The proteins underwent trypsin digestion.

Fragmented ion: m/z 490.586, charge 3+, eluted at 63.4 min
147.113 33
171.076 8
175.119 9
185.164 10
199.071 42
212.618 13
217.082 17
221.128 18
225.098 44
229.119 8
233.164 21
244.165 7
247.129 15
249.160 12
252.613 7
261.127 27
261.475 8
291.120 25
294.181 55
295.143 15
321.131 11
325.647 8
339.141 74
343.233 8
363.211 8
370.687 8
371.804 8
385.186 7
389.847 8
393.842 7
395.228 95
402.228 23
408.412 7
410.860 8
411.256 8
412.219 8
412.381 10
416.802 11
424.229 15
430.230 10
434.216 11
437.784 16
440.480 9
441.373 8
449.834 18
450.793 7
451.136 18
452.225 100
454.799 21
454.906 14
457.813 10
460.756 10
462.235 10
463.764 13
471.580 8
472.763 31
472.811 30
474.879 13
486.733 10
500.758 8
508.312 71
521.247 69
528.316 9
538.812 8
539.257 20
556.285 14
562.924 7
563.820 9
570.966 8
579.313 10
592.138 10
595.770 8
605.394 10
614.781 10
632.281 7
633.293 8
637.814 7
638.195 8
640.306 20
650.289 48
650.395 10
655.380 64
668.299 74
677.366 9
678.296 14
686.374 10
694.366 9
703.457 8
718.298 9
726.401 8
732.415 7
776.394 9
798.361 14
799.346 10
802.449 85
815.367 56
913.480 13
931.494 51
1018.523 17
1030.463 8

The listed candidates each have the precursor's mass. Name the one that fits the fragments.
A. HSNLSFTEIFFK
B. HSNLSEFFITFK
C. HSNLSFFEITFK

Candidate B. Matched b and y ions per candidate: 9 for A, 14 for B and 10 for C.

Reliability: almost certain
Peak identities:
y1	147.113
int. SE-H2O	199.071
int. SE	217.082
b2	225.098
b5-H2O^2	261.127
y2	294.181
int. FF	295.143
b3-H2O	321.131
b6-H2O^2	325.647
b3	339.141
y3	395.228
a4	424.229
b4-H2O	434.216
b4	452.225
y8-H2O^2	500.758
y4	508.312
b5-H2O	521.247
b5	539.257
a6	640.306
b6-H2O	650.289
y5	655.380
b6	668.299
y6	802.449
b7	815.367
y7-H2O	913.480
y7	931.494
y8	1018.523